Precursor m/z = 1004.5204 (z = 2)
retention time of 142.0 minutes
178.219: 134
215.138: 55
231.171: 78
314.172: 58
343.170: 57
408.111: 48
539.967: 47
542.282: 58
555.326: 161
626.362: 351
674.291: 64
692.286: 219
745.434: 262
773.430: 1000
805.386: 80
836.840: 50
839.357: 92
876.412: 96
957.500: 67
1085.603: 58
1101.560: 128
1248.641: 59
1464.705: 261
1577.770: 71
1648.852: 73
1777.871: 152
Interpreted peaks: 231.17 -> y2, 343.17 -> b3, 555.33 -> b5, 626.36 -> b6, 773.43 -> b7, 957.50 -> b9, 1101.56 -> b11, 1248.64 -> b12, 1464.71 -> b14, 1577.77 -> b15, 1648.85 -> b16, 1777.87 -> b17, 542.28 -> b11-18^2+, 745.43 -> a7, 314.17 -> int(LAE)
Peptide call: RADVLAFPSSGFTDLAEIV (99%)
Molecular formula: C91H142N22O29
Mass error: -2.5 ppm
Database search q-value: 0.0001
Protein's organism: Homo sapiens
Neutral mass: 2007.026 Da
Cleavage: one end was not made by the enzyme

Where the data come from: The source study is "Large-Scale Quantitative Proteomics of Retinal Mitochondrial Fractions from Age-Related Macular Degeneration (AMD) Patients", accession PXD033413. Material from Homo sapiens was analysed. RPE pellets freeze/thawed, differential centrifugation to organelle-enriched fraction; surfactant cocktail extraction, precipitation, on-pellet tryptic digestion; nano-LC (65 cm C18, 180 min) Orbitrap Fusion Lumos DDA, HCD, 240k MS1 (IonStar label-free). The sample: material: retinal pigment epithelium, organelle-enriched fraction; clinical group: early AMD (Minnesota Grading System stage 2). Proteins were cut into peptides with trypsin. For these measurements the instrument was Orbitrap Fusion Lumos.